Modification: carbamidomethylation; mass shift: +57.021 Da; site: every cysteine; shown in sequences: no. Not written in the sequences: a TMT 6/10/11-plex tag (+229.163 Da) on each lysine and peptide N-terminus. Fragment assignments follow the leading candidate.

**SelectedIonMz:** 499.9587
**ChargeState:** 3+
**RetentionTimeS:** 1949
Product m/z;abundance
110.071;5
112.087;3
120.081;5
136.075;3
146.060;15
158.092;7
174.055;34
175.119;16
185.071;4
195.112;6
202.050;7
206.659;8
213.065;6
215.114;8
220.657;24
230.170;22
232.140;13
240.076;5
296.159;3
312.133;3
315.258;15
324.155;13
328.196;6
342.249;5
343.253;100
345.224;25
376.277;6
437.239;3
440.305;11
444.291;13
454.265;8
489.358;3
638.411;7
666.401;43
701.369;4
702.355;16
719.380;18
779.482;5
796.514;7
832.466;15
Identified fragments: 343.253 is b1 | 666.401 is b4 | 345.224 is y3 | 230.170 is whole tag | 719.380 is y6 | 175.119 is y1 | 702.355 is y6-NH3 | 315.258 is a1 | 832.466 is y7 | 324.155 is internal PPE | 444.291 is y4 | 232.140 is y2 | 440.305 is b2 | 215.114 is y2-NH3 | 158.092 is y1-NH3 | 195.112 is internal PP | 328.196 is y3-NH3 | 779.482 is b5 | 437.239 is internal PPEL | 112.087 is R-NH3 immonium
Candidate peptides: {"LPPELW[Dioxidation]GVLGR": 0.90}
Modified residues: dioxidation on W6
Elemental formula: C67[13C]4H113N16[15N]O18
Monoisotopic mass: 1496.8554 Da
Error: -0.8 ppm
Intensity explained: 69%
Backbone bonds with an ion: 8 of 10
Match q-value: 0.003
Protein: Calpain small subunit (O42134)
Organism: Gallus gallus

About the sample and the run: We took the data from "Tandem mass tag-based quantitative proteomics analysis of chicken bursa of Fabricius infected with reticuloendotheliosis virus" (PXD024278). The sample material stems from Gallus gallus. Recorded for this sample: strain: specific-pathogen-free chicken; material: bursa of Fabricius; fraction: 5. Proteolytic enzyme: trypsin. Spectra were recorded on Q Exactive Plus using HCD fragmentation.